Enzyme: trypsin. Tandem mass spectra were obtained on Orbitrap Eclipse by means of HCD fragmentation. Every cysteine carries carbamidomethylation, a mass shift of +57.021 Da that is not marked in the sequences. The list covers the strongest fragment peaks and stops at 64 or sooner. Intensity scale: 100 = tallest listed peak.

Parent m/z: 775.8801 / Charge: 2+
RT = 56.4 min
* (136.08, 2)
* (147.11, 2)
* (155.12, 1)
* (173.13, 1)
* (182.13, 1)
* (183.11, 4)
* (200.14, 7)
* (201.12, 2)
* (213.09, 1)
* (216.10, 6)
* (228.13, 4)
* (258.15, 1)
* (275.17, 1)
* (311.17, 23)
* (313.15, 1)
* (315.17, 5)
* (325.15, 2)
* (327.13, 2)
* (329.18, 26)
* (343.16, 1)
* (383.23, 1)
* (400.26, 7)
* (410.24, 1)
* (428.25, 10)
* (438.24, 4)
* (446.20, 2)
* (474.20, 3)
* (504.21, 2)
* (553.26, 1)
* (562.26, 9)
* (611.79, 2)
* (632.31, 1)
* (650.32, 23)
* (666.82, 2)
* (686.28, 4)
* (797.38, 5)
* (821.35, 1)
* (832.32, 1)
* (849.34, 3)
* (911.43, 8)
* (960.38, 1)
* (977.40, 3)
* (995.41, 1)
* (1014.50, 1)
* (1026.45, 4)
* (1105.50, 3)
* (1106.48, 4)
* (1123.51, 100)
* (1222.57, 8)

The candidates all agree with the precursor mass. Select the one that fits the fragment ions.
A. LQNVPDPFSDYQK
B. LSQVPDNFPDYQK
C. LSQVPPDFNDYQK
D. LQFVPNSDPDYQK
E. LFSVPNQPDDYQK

(B)
b and y ions matched: 4 for A, 15 for B, 12 for C, 5 for D and 4 for E.

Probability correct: 0.99
Peak assignments: 136.08 -> imm. Y; 147.11 -> y1; 173.13 -> a2; 183.11 -> b2-18; 200.14 -> QV-28 internal; 201.12 -> b2; 213.09 -> PD internal; 216.10 -> SQ internal; 228.13 -> QV internal; 258.15 -> y2-17; 275.17 -> y2; 311.17 -> b3-18; 315.17 -> SQV internal; 327.13 -> PDN internal; 329.18 -> b3; 400.26 -> a4; 410.24 -> b4-18; 428.25 -> b4; 438.24 -> y3; 474.20 -> PDNF internal; 504.21 -> PDYQ internal; 553.26 -> y4; 562.26 -> y9^2+; 611.79 -> y10^2+; 632.31 -> y5-18; 650.32 -> y5; 666.82 -> y11-18^2+; 686.28 -> PDNFPD internal; 797.38 -> y6; 911.43 -> y7; 1026.45 -> y8; 1105.50 -> y9-18; 1106.48 -> y9-17; 1123.51 -> y9; 1222.57 -> y10